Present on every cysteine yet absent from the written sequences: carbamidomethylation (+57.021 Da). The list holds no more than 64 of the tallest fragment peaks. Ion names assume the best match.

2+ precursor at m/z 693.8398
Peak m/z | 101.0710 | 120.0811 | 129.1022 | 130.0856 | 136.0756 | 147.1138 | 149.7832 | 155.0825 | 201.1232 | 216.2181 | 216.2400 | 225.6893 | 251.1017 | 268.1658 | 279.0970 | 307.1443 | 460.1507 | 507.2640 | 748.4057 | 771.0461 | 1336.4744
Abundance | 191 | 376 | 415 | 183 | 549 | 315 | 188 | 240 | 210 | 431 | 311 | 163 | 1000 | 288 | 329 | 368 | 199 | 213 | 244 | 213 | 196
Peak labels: a2 251.1017; immonium Y 136.0756; y1-H2O 129.1022; immonium F 120.0811; y2 307.1443; b2 279.0970; y1 147.1138; y6 748.4057; y4 507.2640; TV internal 201.1232; immonium Q 101.0710; y1-NH3 130.0856
Sequences that fit:
* DYVNFLQTVCK [99%]
PTMs: only the fixed ones
Formula: C62H95N15O19S
Calculated monoisotopic mass: 1385.6649 Da
Precursor mass error: +0.1 ppm
Protein match: Histone deacetylase (H312_01150, A0A059F2H3)

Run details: Organism: Anncaliia algerae. Spores germinated 2 h at 20 °C; polar tubes sonicated and purified by centrifugation; proteins extracted (total SDS/DTT, SDS, or sequential SDS then DTT), trypsin digested; nano-LC C18, Q Exactive HF-X, data-dependent acquisition, Mascot search. Experimental condition: material: purified polar tubes from germinated spores; extract: total extract: 2.5% SDS with 100 mM DTT. Peptides were produced with trypsin as the protease. Fragmentation method: HCD.